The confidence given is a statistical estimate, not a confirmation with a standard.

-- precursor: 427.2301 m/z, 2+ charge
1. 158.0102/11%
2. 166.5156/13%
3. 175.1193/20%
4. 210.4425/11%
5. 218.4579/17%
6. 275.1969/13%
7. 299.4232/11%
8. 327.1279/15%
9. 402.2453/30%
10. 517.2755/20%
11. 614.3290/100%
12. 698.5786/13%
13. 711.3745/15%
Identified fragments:
m/z 175.12: y1
m/z 402.25: y3
m/z 517.28: y4
m/z 614.33: y5
m/z 711.37: y6
m/z 327.13: internal PDN
Leading candidate: AAPPDNLR
How sure: confident
Competing matches: none close
Molecular formula: C36H60N12O12
Share of listed intensity explained: 69%
Bonds covered: 5 of 7
Observed mass: 852.446 Da
Termini: one end was not made by the enzyme
Stretches of unproven order: N6-L7

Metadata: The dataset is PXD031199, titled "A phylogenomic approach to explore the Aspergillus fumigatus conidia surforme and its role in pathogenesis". Trypsin shaving of the conidial surface of four Aspergillus species (A. fumigatus, A. fischeri, A. oerlinghausenensis, A. lentulus) in resting and swollen (4 h germinated) conidia. The aim is to find surface proteins unique to A. fumigatus. Three biological replicates per species. The sample: material: conidial surface peptides (trypsin shaving); medium: potato dextrose agar. The proteins had been digested by trypsin. MS/MS acquired on Q Exactive HF.